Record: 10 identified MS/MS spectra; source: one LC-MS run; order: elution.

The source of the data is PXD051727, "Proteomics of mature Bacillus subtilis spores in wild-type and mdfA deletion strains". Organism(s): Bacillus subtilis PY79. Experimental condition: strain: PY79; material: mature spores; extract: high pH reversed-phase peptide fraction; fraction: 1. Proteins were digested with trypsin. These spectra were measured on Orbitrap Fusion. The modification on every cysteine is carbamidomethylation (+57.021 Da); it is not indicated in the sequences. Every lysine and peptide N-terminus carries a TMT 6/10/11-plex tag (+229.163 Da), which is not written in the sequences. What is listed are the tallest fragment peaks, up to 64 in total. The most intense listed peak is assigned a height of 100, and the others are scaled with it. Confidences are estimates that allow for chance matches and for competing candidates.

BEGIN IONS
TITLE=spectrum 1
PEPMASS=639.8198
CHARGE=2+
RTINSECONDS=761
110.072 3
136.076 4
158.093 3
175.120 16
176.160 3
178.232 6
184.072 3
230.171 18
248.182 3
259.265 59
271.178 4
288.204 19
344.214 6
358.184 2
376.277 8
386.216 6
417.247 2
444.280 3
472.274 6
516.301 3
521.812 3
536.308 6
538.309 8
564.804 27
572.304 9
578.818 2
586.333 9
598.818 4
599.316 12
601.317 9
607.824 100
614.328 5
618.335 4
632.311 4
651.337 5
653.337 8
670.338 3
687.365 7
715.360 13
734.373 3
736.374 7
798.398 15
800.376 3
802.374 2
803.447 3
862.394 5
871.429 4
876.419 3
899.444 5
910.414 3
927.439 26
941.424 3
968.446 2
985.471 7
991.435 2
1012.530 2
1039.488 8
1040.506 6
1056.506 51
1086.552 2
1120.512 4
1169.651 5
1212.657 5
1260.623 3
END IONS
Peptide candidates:
#1 NQENM[Oxidation]EIR (90%)
Modified residues: oxidation on M5
Molecular formula: C48[13C]4H88N15[15N]O19S
Calculated monoisotopic mass: 1277.6237 Da
Precursor error: +1.1 ppm
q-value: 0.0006
Measured neutral mass: 1277.625 Da
Explained peaks: 158.093 y1-NH3 | 175.120 y1 | 230.171 whole tag | 271.178 y2-NH3 | 288.204 y2 | 344.214 b1 | 417.247 y3 | 444.280 a2 | 472.274 b2 | 601.317 b3 | 607.824 precursor-CH4SO++ | 614.328 y5-CH4SO | 687.365 a4 | 715.360 b4 | 798.398 b5-CH4SO | 862.394 b5 | 871.429 y7-CH4SO | 927.439 b6-CH4SO | 991.435 b6

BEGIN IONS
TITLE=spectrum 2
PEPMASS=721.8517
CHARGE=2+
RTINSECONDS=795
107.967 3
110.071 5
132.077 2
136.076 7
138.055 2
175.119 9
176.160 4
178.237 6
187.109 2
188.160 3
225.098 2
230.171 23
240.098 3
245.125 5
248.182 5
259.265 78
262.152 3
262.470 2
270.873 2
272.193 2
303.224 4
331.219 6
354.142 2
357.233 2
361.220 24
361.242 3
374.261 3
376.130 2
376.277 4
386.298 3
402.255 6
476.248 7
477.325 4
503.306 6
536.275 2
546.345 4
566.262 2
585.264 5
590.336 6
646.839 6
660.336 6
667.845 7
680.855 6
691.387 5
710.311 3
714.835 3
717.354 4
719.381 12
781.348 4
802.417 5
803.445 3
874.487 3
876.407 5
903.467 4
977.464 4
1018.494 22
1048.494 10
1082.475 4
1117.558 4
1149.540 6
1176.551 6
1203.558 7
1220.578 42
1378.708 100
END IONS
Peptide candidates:
#1 TATSEM[Oxidation]TDVSR (99%)
Modified residues: oxidation on M6
Molecular formula: C54[13C]4H100N15[15N]O24S
Calculated monoisotopic mass: 1441.6922 Da
Precursor error: -2.3 ppm
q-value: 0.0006
Measured neutral mass: 1441.689 Da
Explained peaks: 175.119 y1 | 230.171 whole tag | 245.125 y2-NH3 | 262.152 y2 | 303.224 a1 | 331.219 b1 | 361.220 y3 | 374.261 a2 | 402.255 b2 | 476.248 y4 | 503.306 b3 | 590.336 b4 | 660.336 y6-CH4SO | 691.387 a5 | 719.381 b5 | 802.417 b6-CH4SO | 876.407 y8-CH4SO | 903.467 b7-CH4SO | 1018.494 b8-CH4SO | 1048.494 y10-CH4SO | 1117.558 b9-CH4SO

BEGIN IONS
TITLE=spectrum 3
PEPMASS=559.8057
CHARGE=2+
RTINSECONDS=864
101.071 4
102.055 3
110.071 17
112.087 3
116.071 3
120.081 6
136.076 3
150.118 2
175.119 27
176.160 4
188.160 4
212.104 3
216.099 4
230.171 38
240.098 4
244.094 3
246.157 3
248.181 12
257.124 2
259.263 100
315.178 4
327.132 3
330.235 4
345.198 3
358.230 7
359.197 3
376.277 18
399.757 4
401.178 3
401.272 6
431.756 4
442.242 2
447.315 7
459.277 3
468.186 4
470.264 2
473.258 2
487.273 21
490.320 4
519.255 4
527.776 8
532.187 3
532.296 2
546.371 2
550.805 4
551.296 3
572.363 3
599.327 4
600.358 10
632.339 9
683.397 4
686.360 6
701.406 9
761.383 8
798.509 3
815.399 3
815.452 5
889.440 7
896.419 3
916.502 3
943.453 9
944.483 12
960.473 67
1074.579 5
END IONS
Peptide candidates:
#1 QEITNER (99%)
Modified residues: only the fixed ones
Molecular formula: C43[13C]4H80N13[15N]O17
Calculated monoisotopic mass: 1117.5930 Da
Precursor error: +3.4 ppm
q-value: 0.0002
Measured neutral mass: 1117.597 Da
Explained peaks: 101.071 immonium Q | 102.055 immonium E | 112.087 immonium R-NH3 | 175.119 y1 | 230.171 whole tag | 330.235 a1 | 358.230 b1 | 401.178 y3-NH3 | 459.277 a2 | 487.273 b2 | 519.255 y4 | 550.805 precursor-H2O++ | 551.296 precursor-NH3++ | 572.363 a3 | 600.358 b3 | 632.339 y5 | 683.397 b4-H2O | 701.406 b4 | 761.383 y6 | 815.452 b5 | 916.502 a6 | 944.483 b6

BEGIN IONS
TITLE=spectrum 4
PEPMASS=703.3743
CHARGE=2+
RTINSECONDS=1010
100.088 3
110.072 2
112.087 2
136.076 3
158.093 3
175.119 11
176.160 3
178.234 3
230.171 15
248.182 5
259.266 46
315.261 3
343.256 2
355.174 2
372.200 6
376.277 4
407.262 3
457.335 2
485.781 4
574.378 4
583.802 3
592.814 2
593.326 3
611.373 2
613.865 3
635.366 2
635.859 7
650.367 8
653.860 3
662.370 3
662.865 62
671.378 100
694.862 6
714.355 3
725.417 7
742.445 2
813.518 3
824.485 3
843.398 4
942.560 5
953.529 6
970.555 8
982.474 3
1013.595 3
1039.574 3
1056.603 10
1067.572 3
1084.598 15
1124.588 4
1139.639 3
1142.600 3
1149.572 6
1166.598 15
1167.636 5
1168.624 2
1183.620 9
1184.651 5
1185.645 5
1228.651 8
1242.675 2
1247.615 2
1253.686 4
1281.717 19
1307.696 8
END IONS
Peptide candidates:
#1 IRENVENM[Oxidation]R (90%)
Modified residues: oxidation on M8
Molecular formula: C54[13C]4H101N18[15N]O19S
Calculated monoisotopic mass: 1404.7346 Da
Precursor error: -0.4 ppm
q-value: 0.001
Measured neutral mass: 1404.734 Da
Explained peaks: 112.087 immonium R-NH3 | 158.093 y1-NH3 | 175.119 y1 | 230.171 whole tag | 315.261 a1 | 343.256 b1 | 372.200 y3-CH4SO | 485.781 b6++ | 611.373 b3-NH3 | 671.378 precursor-CH4SO++ | 694.862 precursor-NH3++ | 714.355 y6-CH4SO | 725.417 b4-NH3 | 742.445 b4 | 824.485 b5-NH3 | 843.398 y7-CH4SO | 942.560 a6 | 953.529 b6-NH3 | 970.555 b6 | 1056.603 a7 | 1067.572 b7-NH3 | 1084.598 b7 | 1167.636 b8-CH4SO

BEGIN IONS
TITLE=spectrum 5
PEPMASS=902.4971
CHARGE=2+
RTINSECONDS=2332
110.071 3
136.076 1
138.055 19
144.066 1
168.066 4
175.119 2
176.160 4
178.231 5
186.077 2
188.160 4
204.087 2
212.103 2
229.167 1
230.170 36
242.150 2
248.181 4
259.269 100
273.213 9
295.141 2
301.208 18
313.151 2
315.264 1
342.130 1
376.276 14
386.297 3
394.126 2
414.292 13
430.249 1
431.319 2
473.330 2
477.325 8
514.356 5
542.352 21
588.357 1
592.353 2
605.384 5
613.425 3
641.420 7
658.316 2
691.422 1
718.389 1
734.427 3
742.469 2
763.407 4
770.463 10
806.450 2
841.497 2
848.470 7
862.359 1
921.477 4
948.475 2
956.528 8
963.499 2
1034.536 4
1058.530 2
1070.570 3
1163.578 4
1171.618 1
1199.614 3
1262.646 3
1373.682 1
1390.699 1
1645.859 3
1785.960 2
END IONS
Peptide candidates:
#1 ALQVEADNEQTK (99%)
Modified residues: only the fixed ones
Molecular formula: C71[13C]8H132N18[15N]2O27
Calculated monoisotopic mass: 1802.9780 Da
Precursor error: +0.9 ppm
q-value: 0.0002
Measured neutral mass: 1802.980 Da
Explained peaks: 230.170 whole tag | 273.213 a1 | 301.208 b1 | 376.276 y1 | 386.297 a2 | 414.292 b2 | 477.325 y2 | 514.356 a3 | 542.352 b3 | 588.357 y3-NH3 | 605.384 y3 | 613.425 a4 | 641.420 b4 | 734.427 y4 | 742.469 a5 | 770.463 b5 | 841.497 b6 | 848.470 y5 | 956.528 b7 | 963.499 y6 | 1034.536 y7 | 1070.570 b8 | 1163.578 y8 | 1171.618 a9 | 1199.614 b9 | 1262.646 y9 | 1373.682 y10-NH3 | 1390.699 y10

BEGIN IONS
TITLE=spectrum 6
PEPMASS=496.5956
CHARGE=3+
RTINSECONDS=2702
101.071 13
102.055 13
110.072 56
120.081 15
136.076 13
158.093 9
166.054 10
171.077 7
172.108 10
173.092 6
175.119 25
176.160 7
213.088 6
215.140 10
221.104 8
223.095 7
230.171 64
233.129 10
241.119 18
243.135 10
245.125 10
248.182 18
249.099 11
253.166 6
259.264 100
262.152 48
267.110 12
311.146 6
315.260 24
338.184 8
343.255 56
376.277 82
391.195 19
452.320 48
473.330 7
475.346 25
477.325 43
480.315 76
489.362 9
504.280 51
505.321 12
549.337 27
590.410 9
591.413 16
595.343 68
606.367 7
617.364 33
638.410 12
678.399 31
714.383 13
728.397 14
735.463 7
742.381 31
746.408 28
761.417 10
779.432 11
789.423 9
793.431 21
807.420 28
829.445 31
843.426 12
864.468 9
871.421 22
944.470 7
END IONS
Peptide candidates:
#1 IHDM[Oxidation]ELLESR (99%)
Modified residues: oxidation on M4
Molecular formula: C60[13C]4H107N16[15N]O21S
Calculated monoisotopic mass: 1486.7653 Da
Precursor error: -0.2 ppm
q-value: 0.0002
Measured neutral mass: 1486.765 Da
Explained peaks: 102.055 immonium E | 110.072 immonium H | 158.093 y1-NH3 | 175.119 y1 | 215.140 int. EL-CO | 230.171 whole tag | 243.135 int. EL | 245.125 y2-NH3 | 262.152 y2 | 315.260 a1 | 343.255 b1 | 391.195 y3 | 452.320 a2 | 480.315 b2 | 504.280 y4 | 595.343 b3 | 617.364 y5 | 714.383 a4 | 728.397 y6-H2O | 742.381 b4 | 746.408 y6 | 807.420 b5-CH4SO | 829.445 y7-CH4SO | 843.426 a5 | 871.421 b5 | 944.470 y8-CH4SO

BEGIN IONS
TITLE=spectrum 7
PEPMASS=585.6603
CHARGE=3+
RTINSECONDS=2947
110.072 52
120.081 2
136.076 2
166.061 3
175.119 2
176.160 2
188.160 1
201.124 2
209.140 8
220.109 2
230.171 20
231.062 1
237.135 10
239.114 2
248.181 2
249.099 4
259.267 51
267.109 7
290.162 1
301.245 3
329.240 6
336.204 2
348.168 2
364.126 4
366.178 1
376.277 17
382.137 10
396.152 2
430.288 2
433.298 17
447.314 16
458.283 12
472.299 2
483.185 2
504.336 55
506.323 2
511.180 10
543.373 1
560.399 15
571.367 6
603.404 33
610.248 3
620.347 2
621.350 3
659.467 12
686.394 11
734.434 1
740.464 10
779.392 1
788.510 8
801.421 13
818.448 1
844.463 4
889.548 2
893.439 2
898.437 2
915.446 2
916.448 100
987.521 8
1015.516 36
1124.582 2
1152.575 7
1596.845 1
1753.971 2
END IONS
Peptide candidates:
#1 VEIDDDVHVAGK (99%)
Modified residues: only the fixed ones
Molecular formula: C71[13C]8H129N17[15N]2O25
Calculated monoisotopic mass: 1753.9616 Da
Precursor error: -1.4 ppm
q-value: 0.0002
Measured neutral mass: 1753.959 Da
Explained peaks: 110.072 immonium H | 209.140 int. VH-CO | 230.171 whole tag | 231.062 int. DD | 237.135 int. VH | 301.245 a1 | 329.240 b1 | 336.204 int. VHV | 376.277 y1 | 430.288 a2 | 433.298 y2 | 458.283 b2 | 504.336 y3 | 543.373 a3 | 571.367 b3 | 603.404 y4 | 686.394 b4 | 740.464 y5 | 801.421 b5 | 898.437 b6-H2O | 916.448 b6 | 987.521 a7 | 1015.516 b7 | 1124.582 a8 | 1152.575 b8

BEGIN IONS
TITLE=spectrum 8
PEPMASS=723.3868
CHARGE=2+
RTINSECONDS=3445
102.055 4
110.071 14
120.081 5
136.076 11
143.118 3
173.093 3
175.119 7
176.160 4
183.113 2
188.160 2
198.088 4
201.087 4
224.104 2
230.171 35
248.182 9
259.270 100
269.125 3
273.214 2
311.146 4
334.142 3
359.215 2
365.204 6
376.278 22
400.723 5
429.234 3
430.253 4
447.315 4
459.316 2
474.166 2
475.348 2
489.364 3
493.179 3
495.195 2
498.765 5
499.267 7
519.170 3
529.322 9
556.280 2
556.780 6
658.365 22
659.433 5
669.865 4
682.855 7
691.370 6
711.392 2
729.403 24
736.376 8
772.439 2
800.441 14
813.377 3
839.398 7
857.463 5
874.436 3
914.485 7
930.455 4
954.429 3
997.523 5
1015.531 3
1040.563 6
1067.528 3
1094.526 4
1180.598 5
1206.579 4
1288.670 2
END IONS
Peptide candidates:
#1 EAVEAAGGTAEVI (99%)
Modified residues: only the fixed ones
Molecular formula: C59[13C]4H105N14[15N]O23
Calculated monoisotopic mass: 1444.7612 Da
Precursor error: -1.5 ppm
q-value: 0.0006
Measured neutral mass: 1444.759 Da
Explained peaks: 102.055 immonium E | 230.171 whole tag | 359.215 b1 | 430.253 b2 | 529.322 b3 | 658.365 b4 | 711.392 b5-H2O | 729.403 b5 | 800.441 b6 | 857.463 b7 | 914.485 b8 | 997.523 b9-H2O | 1015.531 b9

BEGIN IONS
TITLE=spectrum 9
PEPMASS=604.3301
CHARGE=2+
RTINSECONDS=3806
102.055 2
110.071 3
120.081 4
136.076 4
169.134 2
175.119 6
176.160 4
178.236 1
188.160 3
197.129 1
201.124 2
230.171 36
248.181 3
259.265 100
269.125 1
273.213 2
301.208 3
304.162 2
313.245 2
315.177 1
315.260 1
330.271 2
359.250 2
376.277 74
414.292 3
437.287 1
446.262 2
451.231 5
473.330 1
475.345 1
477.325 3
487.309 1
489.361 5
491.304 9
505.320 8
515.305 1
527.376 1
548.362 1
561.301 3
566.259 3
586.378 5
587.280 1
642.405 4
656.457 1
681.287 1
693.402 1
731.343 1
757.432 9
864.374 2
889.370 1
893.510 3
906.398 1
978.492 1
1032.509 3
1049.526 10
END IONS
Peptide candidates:
#1 ALLDDFER (90%)
Modified residues: only the fixed ones
Molecular formula: C51[13C]4H87N12[15N]O17
Calculated monoisotopic mass: 1206.6447 Da
Precursor error: +0.7 ppm
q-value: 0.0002
Measured neutral mass: 1206.646 Da
Explained peaks: 102.055 immonium E | 120.081 immonium F | 175.119 y1 | 230.171 whole tag | 273.213 a1 | 301.208 b1 | 304.162 y2 | 414.292 b2 | 451.231 y3 | 527.376 b3 | 566.259 y4 | 642.405 b4 | 681.287 y5 | 757.432 b5

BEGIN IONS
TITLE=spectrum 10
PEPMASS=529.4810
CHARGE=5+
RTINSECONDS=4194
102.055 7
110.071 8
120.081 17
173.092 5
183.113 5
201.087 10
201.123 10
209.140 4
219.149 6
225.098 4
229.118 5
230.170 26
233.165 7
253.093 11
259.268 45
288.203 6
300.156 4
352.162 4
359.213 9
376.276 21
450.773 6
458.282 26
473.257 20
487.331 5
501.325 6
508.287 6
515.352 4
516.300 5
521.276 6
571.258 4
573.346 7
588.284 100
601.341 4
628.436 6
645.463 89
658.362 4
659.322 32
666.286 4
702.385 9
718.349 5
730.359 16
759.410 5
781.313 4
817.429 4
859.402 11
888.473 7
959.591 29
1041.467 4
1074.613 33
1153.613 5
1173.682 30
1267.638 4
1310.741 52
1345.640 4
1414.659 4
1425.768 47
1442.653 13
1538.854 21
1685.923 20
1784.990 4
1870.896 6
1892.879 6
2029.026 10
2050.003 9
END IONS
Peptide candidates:
#1 ENDAAEVFIDHVDQADIRK (99%)
Modified residues: only the fixed ones
Molecular formula: C109[13C]8H185N29[15N]2O38
Calculated monoisotopic mass: 2642.3706 Da
Precursor error: -0.7 ppm
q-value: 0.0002
Measured neutral mass: 2642.369 Da
Explained peaks: 102.055 immonium E | 110.071 immonium H | 120.081 immonium F | 173.092 int. AE-CO | 201.087 int. AE | 201.123 int. EV-CO | 225.098 int. DH-CO | 229.118 int. EV | 230.170 whole tag | 253.093 int. DH | 300.156 int. AEV | 352.162 int. DHV | 359.213 b1 | 376.276 y1 | 473.257 b2 | 515.352 y2-NH3 | 571.258 b3-NH3 | 588.284 b3 | 628.436 y3-NH3 | 645.463 y3 | 659.322 b4 | 730.359 b5 | 859.402 b6 | 959.591 y6 | 1074.613 y7 | 1173.682 y8 | 1310.741 y9 | 1425.768 y10 | 1538.854 y11 | 1685.923 y12 | 1784.990 y13